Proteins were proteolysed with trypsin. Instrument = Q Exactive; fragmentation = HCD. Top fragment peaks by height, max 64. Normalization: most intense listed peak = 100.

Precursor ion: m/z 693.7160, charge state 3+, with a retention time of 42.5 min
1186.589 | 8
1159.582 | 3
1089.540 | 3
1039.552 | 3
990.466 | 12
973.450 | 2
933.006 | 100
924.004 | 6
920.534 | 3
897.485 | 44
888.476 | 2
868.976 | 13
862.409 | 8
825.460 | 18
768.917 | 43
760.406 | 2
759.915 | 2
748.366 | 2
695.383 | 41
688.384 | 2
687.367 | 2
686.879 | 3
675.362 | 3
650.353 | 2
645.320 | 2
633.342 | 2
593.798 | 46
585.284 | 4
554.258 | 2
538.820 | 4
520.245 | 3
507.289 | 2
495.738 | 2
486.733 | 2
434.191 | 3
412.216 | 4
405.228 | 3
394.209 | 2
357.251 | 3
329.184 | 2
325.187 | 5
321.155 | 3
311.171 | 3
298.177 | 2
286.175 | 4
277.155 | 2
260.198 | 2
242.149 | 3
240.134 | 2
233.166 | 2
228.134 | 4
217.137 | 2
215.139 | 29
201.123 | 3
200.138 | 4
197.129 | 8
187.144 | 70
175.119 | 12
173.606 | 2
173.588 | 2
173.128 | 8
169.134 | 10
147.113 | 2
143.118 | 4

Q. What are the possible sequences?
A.
1. TLAGSIFPSERPGHVLLER (99%)

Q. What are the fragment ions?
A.
* 175.119 = y1
* 920.534 = y8
* 538.820 = y9^2
* 695.383 = y12^2
* 768.917 = y13^2
* 825.460 = y14^2
* 868.976 = y15^2
* 897.485 = y16^2
* 933.006 = y17^2
* 215.139 = b2
* 286.175 = b3
* 759.915 = y13-H2O^2
* 760.406 = y13-NH3^2
* 924.004 = y17-H2O^2
* 197.129 = b2-H2O
* 325.187 = b4-H2O
* 412.216 = b5-H2O
* 187.144 = a2
* 173.128 = int. SI-CO
* 201.123 = int. SI
* 242.149 = int. LAG
* 329.184 = int. LAGS

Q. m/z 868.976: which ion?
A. m/z 868.976 is y15^2: the last 15 residues (SIFPSERPGHVLLER), charge 2+.